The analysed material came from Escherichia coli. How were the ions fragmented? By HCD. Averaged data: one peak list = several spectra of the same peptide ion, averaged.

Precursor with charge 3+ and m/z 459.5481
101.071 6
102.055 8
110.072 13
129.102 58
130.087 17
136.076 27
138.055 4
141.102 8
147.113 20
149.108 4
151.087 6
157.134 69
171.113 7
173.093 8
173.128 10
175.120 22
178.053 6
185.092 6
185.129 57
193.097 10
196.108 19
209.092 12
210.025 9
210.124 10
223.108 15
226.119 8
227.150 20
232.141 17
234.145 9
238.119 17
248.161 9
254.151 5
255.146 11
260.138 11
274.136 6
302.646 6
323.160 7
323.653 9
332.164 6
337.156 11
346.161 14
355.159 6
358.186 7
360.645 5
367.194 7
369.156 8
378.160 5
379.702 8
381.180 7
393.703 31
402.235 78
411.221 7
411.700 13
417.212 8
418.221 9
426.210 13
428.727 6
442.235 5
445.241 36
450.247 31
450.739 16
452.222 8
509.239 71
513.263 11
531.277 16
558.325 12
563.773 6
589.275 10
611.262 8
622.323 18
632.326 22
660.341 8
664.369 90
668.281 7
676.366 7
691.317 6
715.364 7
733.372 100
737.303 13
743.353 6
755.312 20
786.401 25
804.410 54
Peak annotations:
147.113: y1 +K
234.145: y2 +S
381.180: y3 +M(+15.99)
452.222: y4 +A
509.239: y5 +G
622.323: y6 +L
563.773: y11^2+
611.262: b5
668.281: b6 +G
755.312: b7 +S
378.160: b7^2+
129.102: y1-H2O
130.087: y1-NH3
445.241: y5-CH4SO
558.325: y6-CH4SO
691.317: b7-CH4SO
737.303: b7-H2O
369.156: b7-H2O^2+
804.410: b8-CH4SO
223.108: a2
136.076: immonium Y
Sequences that fit:
#1 SYRGM(+15.99)GSLGAM(+15.99)SK: 99%
Chemical formula: C55H93N17O20S2
Calculated mass: 1375.6224 Da
Share of listed intensity explained: 30%
Bonds covered: 9 of 12
Protein: Inosine-5'-monophosphate dehydrogenase (guaB, P0ADG7)
Location: 384-396
Species: Escherichia coli